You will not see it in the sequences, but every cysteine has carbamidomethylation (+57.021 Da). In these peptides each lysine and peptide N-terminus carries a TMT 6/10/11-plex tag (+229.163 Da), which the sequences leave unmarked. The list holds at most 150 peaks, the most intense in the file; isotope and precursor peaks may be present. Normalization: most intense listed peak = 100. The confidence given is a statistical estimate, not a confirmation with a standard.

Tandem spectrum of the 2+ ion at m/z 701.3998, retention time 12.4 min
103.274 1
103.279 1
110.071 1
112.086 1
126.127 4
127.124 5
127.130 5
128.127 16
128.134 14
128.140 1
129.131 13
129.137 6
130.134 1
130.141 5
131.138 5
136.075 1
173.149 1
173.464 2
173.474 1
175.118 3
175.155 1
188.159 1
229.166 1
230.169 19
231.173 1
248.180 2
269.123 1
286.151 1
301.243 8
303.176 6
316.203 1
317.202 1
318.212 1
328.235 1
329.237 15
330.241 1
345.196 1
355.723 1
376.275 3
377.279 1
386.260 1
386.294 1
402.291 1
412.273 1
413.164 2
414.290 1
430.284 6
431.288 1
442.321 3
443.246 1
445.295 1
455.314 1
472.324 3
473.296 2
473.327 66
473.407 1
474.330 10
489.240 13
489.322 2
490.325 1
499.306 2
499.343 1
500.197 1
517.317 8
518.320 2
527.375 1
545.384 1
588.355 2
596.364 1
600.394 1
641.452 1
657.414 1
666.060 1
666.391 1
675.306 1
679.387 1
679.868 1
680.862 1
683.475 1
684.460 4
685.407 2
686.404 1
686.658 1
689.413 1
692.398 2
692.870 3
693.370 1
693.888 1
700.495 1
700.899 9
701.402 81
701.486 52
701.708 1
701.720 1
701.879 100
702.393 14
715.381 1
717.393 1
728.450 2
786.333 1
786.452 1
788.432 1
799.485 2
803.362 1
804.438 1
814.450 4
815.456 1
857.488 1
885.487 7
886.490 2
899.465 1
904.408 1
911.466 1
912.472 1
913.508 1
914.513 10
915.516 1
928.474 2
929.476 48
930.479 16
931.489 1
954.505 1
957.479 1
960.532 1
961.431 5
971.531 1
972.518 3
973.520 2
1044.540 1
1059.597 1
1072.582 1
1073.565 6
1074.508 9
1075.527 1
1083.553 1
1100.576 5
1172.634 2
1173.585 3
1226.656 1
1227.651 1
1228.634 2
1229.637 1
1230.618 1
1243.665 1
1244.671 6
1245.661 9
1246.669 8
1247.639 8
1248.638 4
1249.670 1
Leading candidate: VTSPAEDPK (99%)
Modifications: only the fixed ones; Chemical formula: C56[13C]8H106N12[15N]2O20; Matched intensity: 54%; Bond coverage: 8 of 8; Protein: Modin (CTHT_0021150, G0S8B5); Position in protein: 348-356; Protein's organism: Chaetomium thermophilum; Residues the ladder does not order: none
Peak assignments: 126.127: tag reporter; 127.124: tag reporter; 127.130: tag reporter; 128.127: tag reporter; 128.134: tag reporter; 128.140: tag reporter; 129.131: tag reporter; 129.137: tag reporter; 130.134: tag reporter; 130.141: tag reporter; 131.138: tag reporter; 230.169: whole tag; 231.173: whole tag isotope; 301.243: a1; 329.237: b1; 330.241: b1 isotope; 376.275: y1; 377.279: y1 isotope; 402.291: a2; 412.273: b2-H2O; 413.164: internal PAED; 430.284: b2; 431.288: b2 isotope; 443.246: y6 2+; 455.314: y2-H2O; 473.327: y2; 474.330: y2 isotope; 489.322: a3; 490.325: a3 isotope; 499.306: b3-H2O; 517.317: b3; 518.320: b3 isotope; 588.355: y3; 596.364: b4-H2O; 657.414: a5; 685.407: b5; 686.404: b5 isotope; 692.398: parent-H2O 2+; 701.402: parent 2+; 717.393: y4; 786.452: a6; 788.432: y5; 814.450: b6; 815.456: b6 isotope; 885.487: y6; 886.490: y6 isotope; 911.466: b7-H2O; 912.472: b7-H2O isotope; 929.476: b7; 930.479: b7 isotope; 931.489: b7 2nd isotope; 954.505: y7-H2O; 972.518: y7; 973.520: y7 isotope; 1073.565: y8
Likely co-fragmented peptide: DVGVDNAGAK (2+, m/z 702.40): 689.413: y5; 715.381: b5; 804.438: y6; 957.479: b8; 960.532: y8; 1059.597: y9

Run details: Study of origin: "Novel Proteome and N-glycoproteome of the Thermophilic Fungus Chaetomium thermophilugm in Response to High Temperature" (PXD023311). Sampled organism(s): Thermochaetoides thermophila. Sample conditions: strain: CGMCC 3.17990; material: mycelium; medium: CCM medium; time: 3 days growth; temperature: 30, 50 and 55 °C mixed in one TMT set; fraction: 8. Protein cleavage by trypsin. MS/MS on Q Exactive Plus, fragmentation by HCD.